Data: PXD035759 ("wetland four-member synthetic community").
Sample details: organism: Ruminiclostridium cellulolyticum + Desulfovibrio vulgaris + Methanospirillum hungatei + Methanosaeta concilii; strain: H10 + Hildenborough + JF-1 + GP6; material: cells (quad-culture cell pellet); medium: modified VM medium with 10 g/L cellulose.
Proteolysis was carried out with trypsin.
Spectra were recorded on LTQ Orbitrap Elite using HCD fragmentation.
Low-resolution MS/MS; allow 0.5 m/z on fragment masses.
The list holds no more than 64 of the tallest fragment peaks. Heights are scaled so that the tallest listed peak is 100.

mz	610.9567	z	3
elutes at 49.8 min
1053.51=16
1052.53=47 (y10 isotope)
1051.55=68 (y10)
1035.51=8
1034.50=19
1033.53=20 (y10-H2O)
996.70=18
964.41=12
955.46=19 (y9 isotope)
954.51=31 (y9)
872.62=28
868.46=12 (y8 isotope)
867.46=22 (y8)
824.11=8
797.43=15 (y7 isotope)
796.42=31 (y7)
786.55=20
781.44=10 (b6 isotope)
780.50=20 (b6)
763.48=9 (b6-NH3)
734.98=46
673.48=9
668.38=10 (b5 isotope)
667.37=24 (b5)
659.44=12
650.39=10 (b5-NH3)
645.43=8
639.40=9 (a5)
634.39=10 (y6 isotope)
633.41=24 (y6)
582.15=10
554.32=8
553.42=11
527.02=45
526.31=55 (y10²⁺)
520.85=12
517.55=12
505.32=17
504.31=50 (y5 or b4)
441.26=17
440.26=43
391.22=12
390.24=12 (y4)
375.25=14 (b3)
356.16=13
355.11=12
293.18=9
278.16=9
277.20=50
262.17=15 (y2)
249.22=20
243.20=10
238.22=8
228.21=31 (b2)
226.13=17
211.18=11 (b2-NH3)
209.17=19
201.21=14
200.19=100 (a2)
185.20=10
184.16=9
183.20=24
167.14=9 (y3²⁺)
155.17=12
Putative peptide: NIFEYLPSAYENGAKD (0.99)
Modifications: none | Monoisotopic mass: 1829.8472 Da | Intensity explained: 52% | Source protein: Aldehyde-alcohol dehydrogenase (Ccel_3198, B8I0G2) | Organism: Ruminiclostridium cellulolyticum | Specificity: one end was not made by the enzyme | Residues the ladder does not order: N1-I2, E4-Y5, E11-N12, K15-D16